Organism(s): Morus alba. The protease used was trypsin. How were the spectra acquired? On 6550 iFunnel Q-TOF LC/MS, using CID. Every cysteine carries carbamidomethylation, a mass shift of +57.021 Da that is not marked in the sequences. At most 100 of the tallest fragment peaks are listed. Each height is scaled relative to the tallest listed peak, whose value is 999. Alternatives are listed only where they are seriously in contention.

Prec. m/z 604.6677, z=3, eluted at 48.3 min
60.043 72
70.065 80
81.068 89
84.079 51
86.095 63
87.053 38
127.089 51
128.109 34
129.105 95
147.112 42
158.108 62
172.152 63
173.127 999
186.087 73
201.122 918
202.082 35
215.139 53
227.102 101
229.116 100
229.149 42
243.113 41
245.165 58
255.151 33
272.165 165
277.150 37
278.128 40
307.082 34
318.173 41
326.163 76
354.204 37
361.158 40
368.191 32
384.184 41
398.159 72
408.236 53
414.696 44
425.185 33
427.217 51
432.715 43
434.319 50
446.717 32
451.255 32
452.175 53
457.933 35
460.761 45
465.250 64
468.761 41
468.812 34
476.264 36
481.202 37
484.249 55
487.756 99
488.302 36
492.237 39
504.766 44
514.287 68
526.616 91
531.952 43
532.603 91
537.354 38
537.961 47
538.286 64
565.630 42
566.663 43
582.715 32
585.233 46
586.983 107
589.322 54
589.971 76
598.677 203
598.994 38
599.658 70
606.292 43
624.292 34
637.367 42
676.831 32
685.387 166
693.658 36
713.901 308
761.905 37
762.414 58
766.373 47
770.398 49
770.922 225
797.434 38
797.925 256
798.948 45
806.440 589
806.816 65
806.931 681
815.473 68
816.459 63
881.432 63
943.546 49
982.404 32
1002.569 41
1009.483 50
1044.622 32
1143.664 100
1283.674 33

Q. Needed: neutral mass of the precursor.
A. That works out to 1810.981 Da: (m/z − 1.00728) × 3.

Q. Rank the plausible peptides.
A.
1) SLANGPEVTKPLLETSR, 99%

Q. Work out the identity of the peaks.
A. immonium P at 70.07; immonium L/I at 86.10; a2 at 173.13; internal AN at 186.09; b2 at 201.12; internal PE at 227.10; b3 at 272.17; b4-H2O at 368.19; y7^2+ at 408.24; internal PEVT at 427.22; y4 at 492.24; y9-NH3^2+ at 514.29; y15^3+ at 537.96; precursor-NH3^3+ at 598.99; y12^2+ at 685.39; y13^2+ at 713.90; y14-H2O^2+ at 761.91; y14-NH3^2+ at 762.41; y14^2+ at 770.92; y15-H2O^2+ at 797.43; y15-NH3^2+ at 797.93; y15^2+ at 806.44; y7 at 815.47; y8 at 943.55; y9 at 1044.62; y10 at 1143.66